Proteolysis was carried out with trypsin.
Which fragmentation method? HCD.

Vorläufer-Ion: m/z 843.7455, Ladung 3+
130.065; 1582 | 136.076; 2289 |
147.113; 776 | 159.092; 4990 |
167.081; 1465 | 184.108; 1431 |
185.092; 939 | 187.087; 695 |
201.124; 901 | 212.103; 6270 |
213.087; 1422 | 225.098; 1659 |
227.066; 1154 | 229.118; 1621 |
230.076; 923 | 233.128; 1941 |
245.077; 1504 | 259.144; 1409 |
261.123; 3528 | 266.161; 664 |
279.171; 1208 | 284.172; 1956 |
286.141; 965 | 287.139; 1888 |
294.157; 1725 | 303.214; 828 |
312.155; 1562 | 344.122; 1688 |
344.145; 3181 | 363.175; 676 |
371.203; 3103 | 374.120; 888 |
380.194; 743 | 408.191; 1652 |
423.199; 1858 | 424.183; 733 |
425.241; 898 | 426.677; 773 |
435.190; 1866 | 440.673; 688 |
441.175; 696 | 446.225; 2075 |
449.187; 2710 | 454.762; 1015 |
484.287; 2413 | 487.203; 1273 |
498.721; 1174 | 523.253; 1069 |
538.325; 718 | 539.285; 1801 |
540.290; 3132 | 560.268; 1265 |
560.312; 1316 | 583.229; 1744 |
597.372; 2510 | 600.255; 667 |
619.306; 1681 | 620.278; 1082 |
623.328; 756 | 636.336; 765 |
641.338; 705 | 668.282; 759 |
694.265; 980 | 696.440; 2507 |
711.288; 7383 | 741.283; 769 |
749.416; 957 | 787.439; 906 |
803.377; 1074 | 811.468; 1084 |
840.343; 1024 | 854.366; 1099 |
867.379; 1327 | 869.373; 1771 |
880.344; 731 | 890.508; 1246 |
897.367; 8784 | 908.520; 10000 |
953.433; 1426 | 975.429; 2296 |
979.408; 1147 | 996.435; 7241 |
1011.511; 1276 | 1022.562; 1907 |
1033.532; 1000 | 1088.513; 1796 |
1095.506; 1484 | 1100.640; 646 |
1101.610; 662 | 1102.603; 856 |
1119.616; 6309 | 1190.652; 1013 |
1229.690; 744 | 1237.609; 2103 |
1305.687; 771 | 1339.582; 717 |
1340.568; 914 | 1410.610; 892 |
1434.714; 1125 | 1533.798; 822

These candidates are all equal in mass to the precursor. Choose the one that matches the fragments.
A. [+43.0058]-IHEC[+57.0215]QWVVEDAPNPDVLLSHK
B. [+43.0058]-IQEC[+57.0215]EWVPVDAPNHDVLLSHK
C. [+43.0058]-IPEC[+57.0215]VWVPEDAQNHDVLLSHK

A, which is [+43.0058]-IHEC[+57.0215]QWVVEDAPNPDVLLSHK. b and y ions matched: 28 for A, 7 for B and 8 for C.

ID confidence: near certain, 99%
Identified fragments: 147.113: y1 | 159.092: immonium W | 185.092: internal PD-CO | 201.124: internal LS | 212.103: b3++ | 213.087: internal PD | 225.098: internal SH | 227.066: internal ED-H2O | 229.118: internal VE | 245.077: internal ED | 266.161: a2 | 284.172: y2 | 294.157: b2 | 312.155: internal PDV | 344.145: internal VED | 371.203: y3 | 380.194: internal APNP | 423.199: b3 | 424.183: internal PNPD | 425.241: internal PDVL | 440.673: b6-NH3++ | 441.175: b6-NH3++ isotope | 449.187: b6++ | 454.762: y8++ | 484.287: y4 | 498.721: b7++ | 523.253: internal PNPDV | 538.325: internal PDVLL | 560.312: y10++ | 583.229: b4 | 597.372: y5 | 636.336: internal PNPDVL | 694.265: b5-NH3 | 696.440: y6 | 711.288: b5 | 811.468: y7 | 869.373: a6 | 880.344: b6-NH3 | 890.508: y8-H2O | 897.367: b6 | 908.520: y8 | 979.408: b7-NH3 | 996.435: b7 | 1022.562: y9 | 1095.506: b8 | 1101.610: y10-H2O | 1119.616: y10 | 1190.652: y11 | 1305.687: y12 | 1339.582: b10 | 1410.610: b11 | 1434.714: y13 | 1533.798: y14